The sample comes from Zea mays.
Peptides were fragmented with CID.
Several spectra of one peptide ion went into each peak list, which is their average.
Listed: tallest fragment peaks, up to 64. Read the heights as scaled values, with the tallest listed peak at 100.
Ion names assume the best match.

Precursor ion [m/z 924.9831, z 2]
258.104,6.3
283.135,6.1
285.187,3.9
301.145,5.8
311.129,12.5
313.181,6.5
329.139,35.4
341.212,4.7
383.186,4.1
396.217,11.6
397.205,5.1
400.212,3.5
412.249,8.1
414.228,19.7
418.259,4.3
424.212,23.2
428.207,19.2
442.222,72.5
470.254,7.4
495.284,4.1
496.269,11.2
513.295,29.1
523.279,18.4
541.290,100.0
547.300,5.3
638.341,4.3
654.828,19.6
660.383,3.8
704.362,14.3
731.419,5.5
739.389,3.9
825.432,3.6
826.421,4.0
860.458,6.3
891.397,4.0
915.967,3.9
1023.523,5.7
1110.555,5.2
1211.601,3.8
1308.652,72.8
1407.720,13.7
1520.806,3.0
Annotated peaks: 418.26: y4 | 547.30: y5 +E | 660.38: y6 +L | 731.42: y7 +A | 860.46: y8 +E | 1023.52: y9 +Y | 1110.56: y10 +S | 1211.60: y11 +T | 1308.65: y12 +P | 654.83: y12++ | 1407.72: y13 +V | 704.36: y13++ | 1520.81: y14 +I | 258.10: b3 +EAG | 329.14: b4 +A | 442.22: b5 +I | 541.29: b6 +V | 638.34: b7 +P | 739.39: b8 +T | 826.42: b9 +S | 311.13: b4-H2O | 424.21: b5-H2O | 523.28: b6-H2O | 301.15: a4 | 414.23: a5 | 513.30: a6 | 915.97: precursor-H2O++ | 313.18: int(AGAI) | 341.21: int(GAIV)
Possible peptides:
1. EAGAIVPTSYEALESAIK | very strong
Chemical formula: C82H133N19O29; Calculated mass: 1847.9517 Da; Explained intensity: 85%; Bonds covered: 12 of 17; Order not fixed by the main ion series: E1-G3, S15-K18